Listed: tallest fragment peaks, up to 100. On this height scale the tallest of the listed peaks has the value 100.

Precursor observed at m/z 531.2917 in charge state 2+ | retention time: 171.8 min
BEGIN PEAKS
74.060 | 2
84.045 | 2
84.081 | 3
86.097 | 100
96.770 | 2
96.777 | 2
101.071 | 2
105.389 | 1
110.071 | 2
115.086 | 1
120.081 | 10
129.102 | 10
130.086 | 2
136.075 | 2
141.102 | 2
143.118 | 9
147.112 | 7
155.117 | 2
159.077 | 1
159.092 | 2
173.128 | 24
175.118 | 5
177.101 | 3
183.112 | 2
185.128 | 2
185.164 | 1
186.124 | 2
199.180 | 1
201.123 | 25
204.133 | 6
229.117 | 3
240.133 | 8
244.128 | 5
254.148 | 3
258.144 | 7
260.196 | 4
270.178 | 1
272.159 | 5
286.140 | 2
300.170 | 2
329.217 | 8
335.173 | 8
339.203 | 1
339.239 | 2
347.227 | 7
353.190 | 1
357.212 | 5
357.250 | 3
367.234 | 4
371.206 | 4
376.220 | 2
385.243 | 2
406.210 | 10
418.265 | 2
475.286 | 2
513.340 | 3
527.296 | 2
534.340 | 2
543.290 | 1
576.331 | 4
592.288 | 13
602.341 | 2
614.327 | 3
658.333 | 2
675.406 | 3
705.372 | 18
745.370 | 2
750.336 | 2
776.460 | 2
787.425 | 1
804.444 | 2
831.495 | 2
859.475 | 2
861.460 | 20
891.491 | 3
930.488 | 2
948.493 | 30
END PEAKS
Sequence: ISGVLWAMGK, almost certain
Modifications: none; Formula: C49H80N12O12S; Calculated mass: 1060.5739 Da; Precursor error: -4.8 ppm; Intensity explained: 72%; Measured neutral mass: 1060.569 Da; Order not fixed by the main ion series: none
Identified fragments:
- 147.112: y1
- 204.133: y2
- 335.173: y3
- 406.210: y4
- 592.288: y5
- 705.372: y6
- 353.190: y6++
- 804.444: y7
- 861.460: y8
- 948.493: y9
- 201.123: b2
- 258.144: b3
- 357.212: b4
- 129.102: y1-H2O
- 130.086: y1-NH3
- 186.124: y2-H2O
- 930.488: y9-H2O
- 183.112: b2-H2O
- 240.133: b3-H2O
- 339.203: b4-H2O
- 173.128: a2
- 329.217: a4
- 244.128: int(SGV)
- 270.178: int(GVL)
- 300.170: int(LW)
- 371.206: int(LWA)
- 84.081: immonium K-NH3
- 86.097: immonium L/I
- 159.092: immonium W

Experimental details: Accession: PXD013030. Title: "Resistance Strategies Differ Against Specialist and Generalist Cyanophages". Conditions of this sample: organism: Synechococcus; treatment: cyanophage infection. The digest was prepared with trypsin. Setup: Q Exactive, HCD.